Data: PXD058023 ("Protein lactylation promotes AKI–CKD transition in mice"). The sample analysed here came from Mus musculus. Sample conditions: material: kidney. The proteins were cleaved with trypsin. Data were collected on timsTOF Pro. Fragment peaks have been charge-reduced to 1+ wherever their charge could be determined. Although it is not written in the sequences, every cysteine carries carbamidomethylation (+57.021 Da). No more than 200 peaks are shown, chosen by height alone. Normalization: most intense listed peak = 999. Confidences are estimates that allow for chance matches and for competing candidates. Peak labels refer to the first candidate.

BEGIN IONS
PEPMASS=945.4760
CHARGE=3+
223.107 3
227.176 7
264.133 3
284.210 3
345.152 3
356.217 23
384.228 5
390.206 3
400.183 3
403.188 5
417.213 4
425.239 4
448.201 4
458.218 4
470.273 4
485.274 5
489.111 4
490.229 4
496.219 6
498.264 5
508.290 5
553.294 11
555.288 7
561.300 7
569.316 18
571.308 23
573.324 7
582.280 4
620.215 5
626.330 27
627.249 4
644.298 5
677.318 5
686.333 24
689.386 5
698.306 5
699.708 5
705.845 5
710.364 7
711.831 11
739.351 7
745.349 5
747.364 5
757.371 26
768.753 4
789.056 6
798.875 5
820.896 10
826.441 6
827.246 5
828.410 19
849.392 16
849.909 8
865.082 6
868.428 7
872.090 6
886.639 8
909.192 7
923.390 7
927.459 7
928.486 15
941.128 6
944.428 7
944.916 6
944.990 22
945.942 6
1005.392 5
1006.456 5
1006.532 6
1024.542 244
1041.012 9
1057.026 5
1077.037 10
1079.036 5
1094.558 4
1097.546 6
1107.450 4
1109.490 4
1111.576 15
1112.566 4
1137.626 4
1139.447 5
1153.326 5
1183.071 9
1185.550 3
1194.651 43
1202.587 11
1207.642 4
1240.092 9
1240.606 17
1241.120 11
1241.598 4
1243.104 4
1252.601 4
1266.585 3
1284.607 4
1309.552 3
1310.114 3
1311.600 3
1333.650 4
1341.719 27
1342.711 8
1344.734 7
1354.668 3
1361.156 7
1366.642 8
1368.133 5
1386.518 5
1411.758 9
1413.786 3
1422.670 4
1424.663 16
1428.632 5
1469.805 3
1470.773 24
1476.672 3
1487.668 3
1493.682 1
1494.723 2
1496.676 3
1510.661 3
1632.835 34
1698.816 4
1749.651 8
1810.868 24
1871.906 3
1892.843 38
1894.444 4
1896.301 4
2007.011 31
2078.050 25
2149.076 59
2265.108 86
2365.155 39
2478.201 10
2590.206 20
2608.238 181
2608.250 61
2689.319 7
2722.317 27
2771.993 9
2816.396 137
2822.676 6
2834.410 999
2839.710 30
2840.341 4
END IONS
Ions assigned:
y5	555.288
y6 +A	626.330
y8 +TV	826.441
y10 +PT	1024.542
y11 +L	1137.626
y11++	569.316
y12 +G	1194.651
y13 +F	1341.719
y16 +YGA	1632.835
y18 +CK[hydroxyisobutyryl]	2007.011
y19 +A	2078.050
y20 +A	2149.076
y22 +TD	2365.155
y22++	1183.071
y23++ +N	1240.092
y24 +E	2608.238
y25++ +I	1361.156
b2 +LI	227.176
b3 +E	356.217
b5 +NT	571.308
b6 +D	686.333
b7 +A	757.371
b8 +A	828.410
b10 +CK[hydroxyisobutyryl]	1202.587
b12 +YG	1422.670
b12++	711.831
b13 +A	1493.682
b14++ +F	820.896
b15++ +G	849.392
b16 +L	1810.868
y10-H2O	1006.532
y24-H2O	2590.206
b5-H2O	553.294
b10-NH3	1185.550
b13-NH3	1476.672
prec	2834.410
y13 isotope	1342.711
Potential peptides: {"LIENTDAACK[hydroxyisobutyryl]YGAFGLPTTVAHVDGK": "highly likely"}
Formula: C125H196N32O41S | Calculated mass: 2833.3956 Da | Explained intensity: 67% | Bonds covered: 17 of 25 | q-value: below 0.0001 | Neutral mass: 2833.406 Da | Stretches of unproven order: C9-K10, Y11-G12, P17-T18, T19-V20, H22-K26